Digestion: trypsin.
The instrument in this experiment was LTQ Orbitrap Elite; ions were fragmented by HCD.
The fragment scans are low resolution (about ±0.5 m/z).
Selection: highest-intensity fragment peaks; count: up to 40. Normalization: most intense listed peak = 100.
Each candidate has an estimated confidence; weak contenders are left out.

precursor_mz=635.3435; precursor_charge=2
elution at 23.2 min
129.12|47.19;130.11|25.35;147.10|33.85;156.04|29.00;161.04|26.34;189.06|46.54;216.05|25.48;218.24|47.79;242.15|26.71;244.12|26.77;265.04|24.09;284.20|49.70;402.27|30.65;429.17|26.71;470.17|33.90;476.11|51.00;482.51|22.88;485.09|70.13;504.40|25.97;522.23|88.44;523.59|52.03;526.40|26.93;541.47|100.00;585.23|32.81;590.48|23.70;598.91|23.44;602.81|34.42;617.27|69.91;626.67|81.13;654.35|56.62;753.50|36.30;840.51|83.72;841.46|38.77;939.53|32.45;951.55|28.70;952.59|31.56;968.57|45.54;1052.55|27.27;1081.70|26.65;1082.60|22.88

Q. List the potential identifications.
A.
- TSLQSVHDALAK (prob. 0.99)

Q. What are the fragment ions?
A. y(1)-H2O+ at 129.12 | y(1)+ at 147.10 | a(2)+ at 161.04 | b(2)+ at 189.06 | y(2)+ at 218.24 | b(3)-H2O+ at 284.20 | y(4)+ at 402.27 | y(9)++ at 485.09 | y(10)++ at 541.47 | precursor-H2O++ at 626.67 | y(6)+ at 654.35 | y(7)+ at 753.50 | y(8)+ at 840.51 | y(8)+ iso1 at 841.46 | b(9)+ at 939.53 | y(9)-NH3+ at 951.55 | y(9)+ at 968.57 | b(10)+ at 1052.55 | y(10)+ at 1081.70 | y(10)+ iso1 at 1082.60

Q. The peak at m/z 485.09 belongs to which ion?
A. The peak at m/z 485.09 comes from y(9)++, that is, the last 9 residues (QSVHDALAK), charge 2+.

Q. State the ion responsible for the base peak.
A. Assignment for m/z 541.47: y(10)++, i.e. the last 10 residues (LQSVHDALAK), charge 2+.